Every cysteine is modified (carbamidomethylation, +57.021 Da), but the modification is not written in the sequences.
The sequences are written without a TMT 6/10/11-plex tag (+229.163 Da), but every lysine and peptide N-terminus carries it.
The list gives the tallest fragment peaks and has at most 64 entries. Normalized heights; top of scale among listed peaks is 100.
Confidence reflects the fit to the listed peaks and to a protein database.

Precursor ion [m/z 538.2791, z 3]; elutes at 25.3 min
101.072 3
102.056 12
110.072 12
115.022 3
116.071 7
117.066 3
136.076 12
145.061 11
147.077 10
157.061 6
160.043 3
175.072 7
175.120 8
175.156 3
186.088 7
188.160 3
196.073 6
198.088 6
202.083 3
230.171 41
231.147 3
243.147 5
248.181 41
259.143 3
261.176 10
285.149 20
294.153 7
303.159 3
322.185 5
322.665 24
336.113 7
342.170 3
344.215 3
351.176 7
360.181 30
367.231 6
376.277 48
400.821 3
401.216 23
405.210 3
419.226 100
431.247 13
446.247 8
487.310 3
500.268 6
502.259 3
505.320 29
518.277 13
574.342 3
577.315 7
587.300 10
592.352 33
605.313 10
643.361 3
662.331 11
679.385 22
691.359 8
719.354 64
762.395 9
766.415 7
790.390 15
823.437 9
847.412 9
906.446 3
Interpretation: GGSSSGGAGSSSEK
Reliability: 99%
PTMs: only the fixed ones; Monoisotopic mass: 1611.8106 Da; Precursor error: +3.0 ppm; Share of listed intensity explained: 48%; Backbone bonds with an ion: 12 of 13; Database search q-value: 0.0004; Source protein: Keratin, type II cytoskeletal 2 epidermal (Krt2, Q3TTY5); Taxon: Mus musculus; Measured neutral mass: 1611.815 Da; Stretches of unproven order: G1-G2
Peak annotations: y1 376.277; y2 505.320; y3 592.352; y4 679.385; y5 766.415; y6 823.437; b2 344.215; b3 431.247; b4 518.277; b5 605.313; b6 662.331; b7 719.354; b8 790.390; b9 847.412; y2-H2O 487.310; y3-H2O 574.342; b4-H2O 500.268; b5-H2O 587.300; a5 577.315; a7 691.359; a8 762.395; int(GGA) 186.088; int(SGG) 202.083; Imm-E 102.056; tag ion 230.171

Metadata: This sample is of Mus musculus origin. Recorded for this sample: material: pancreatic islets; extract: acyl-RAC palmitoylated protein enrichment. The proteins had been digested by trypsin. Spectrometer: Q Exactive HF.